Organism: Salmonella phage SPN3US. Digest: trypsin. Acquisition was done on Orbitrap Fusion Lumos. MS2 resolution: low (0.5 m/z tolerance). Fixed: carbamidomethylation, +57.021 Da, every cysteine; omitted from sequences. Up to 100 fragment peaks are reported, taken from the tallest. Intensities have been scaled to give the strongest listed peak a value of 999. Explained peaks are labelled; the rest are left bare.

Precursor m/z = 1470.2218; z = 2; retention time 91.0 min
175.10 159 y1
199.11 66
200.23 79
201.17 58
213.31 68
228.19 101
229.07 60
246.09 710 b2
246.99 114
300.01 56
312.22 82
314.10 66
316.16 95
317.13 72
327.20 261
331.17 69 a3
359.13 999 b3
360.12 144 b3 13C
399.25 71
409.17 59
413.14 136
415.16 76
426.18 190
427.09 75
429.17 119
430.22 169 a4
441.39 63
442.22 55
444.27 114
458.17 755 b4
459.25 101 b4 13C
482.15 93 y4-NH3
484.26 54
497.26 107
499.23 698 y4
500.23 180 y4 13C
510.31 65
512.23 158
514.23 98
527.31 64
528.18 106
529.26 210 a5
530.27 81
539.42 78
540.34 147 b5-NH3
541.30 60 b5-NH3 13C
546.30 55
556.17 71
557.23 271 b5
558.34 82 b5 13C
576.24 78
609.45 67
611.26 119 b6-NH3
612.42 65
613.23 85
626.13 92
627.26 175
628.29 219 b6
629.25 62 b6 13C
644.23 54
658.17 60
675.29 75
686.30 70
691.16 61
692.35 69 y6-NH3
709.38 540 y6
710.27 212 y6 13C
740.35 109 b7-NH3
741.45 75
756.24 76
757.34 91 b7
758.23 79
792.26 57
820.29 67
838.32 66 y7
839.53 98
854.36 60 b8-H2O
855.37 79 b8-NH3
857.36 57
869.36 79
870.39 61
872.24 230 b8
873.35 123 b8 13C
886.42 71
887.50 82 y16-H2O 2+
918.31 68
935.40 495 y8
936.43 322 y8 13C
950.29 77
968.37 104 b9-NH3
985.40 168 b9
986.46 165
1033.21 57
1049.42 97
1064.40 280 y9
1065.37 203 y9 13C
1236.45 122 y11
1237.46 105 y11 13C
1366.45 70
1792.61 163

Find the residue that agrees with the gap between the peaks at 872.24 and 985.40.
A difference of 113.16 is observed; it matches leucine or isoleucine (L/I), residue mass 113.08.

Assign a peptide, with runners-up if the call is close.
{"MNIVVAEDLYPESLEGDEPEPLPQVR": "secure"}

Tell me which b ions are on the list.
b2, b3, b4, b5, b6, b7, b8 and b9.